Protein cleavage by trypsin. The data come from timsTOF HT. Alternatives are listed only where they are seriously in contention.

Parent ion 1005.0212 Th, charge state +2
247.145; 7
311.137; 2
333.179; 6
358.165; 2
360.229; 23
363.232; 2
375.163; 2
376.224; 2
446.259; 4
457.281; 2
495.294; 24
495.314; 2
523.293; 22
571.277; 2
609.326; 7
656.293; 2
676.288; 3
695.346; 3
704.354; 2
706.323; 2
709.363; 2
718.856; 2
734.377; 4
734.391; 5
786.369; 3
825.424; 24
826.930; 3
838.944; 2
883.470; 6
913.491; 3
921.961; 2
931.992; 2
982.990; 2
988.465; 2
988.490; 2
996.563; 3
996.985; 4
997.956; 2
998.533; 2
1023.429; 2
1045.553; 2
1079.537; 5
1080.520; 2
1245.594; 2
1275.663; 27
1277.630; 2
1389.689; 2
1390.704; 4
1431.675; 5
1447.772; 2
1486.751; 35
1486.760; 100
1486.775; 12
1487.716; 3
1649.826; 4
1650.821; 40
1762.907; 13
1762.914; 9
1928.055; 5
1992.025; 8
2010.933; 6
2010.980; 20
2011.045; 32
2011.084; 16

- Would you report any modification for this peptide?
  Nope.

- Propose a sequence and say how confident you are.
  FVIYPNPVNNELYIEGK
ID confidence: 99%

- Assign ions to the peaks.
  247.145 (b2+); 333.179 (y3+); 360.229 (b3+); 376.224 (internal VIY); 446.259 (y4+); 523.293 (b4+); 609.326 (y5+); 734.391 (b6+); 825.424 (y14++); 913.491 (b8-NH3+); 1079.537 (y9+); 1275.663 (y11+); 1389.689 (y12+); 1486.751 (y13+); 1649.826 (y14+); 1762.907 (y15+)